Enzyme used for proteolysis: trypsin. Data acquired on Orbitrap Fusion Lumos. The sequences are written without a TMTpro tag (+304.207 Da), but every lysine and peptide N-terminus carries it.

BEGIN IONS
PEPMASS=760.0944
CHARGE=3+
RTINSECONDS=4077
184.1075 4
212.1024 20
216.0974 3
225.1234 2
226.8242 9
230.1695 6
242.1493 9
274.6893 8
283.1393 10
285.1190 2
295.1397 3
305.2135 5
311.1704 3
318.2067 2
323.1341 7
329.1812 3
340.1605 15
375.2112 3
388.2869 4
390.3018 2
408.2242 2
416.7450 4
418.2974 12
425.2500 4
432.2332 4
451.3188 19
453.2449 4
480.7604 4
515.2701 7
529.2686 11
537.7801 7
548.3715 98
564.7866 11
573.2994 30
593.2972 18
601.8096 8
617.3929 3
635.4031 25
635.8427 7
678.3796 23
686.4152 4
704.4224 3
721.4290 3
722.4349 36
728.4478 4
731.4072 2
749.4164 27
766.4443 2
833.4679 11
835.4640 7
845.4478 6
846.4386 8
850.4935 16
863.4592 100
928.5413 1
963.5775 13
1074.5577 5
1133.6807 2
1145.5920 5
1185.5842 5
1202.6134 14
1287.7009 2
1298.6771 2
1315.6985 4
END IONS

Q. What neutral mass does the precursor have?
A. 2277.261 Da. Working: subtract the proton mass 1.00728 from the m/z, then multiply by 3.

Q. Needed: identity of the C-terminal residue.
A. K, that is, lysine.

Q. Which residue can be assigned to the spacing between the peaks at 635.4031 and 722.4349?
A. Observed difference: 87.0318. Matching residue: serine (S). Residue mass: 87.0320.

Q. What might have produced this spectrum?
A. LMEANPNAGIIQSSPK
Match probability: 0.99
Competing matches: -

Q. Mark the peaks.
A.
- 184.11: int. NP-CO
- 212.10: int. NP
- 216.10: int. QS
- 242.15: int. IQ
- 274.69: y2++
- 283.14: int. ANP
- 305.21: intact tag
- 311.17: int. IQS-H2O
- 318.21: y3++
- 329.18: int. IQS
- 340.16: int. PNAG
- 390.30: a1
- 416.75: y5-H2O++
- 418.30: b1
- 451.32: y1
- 453.24: int. PNAGI
- 548.37: y2
- 617.39: y3-H2O
- 635.40: y3
- 678.38: b3
- 704.42: y4-H2O
- 722.43: y4
- 731.41: b4-H2O
- 749.42: b4
- 833.47: y5-NH3
- 835.46: a5
- 845.45: b5-H2O
- 846.44: b5-NH3
- 850.49: y5
- 863.46: b5
- 963.58: y6
- 1074.56: b7
- 1133.68: y8
- 1145.59: b8
- 1185.58: b9-NH3
- 1202.61: b9
- 1287.70: a10
- 1298.68: b10-NH3
- 1315.70: b10

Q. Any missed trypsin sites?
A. None.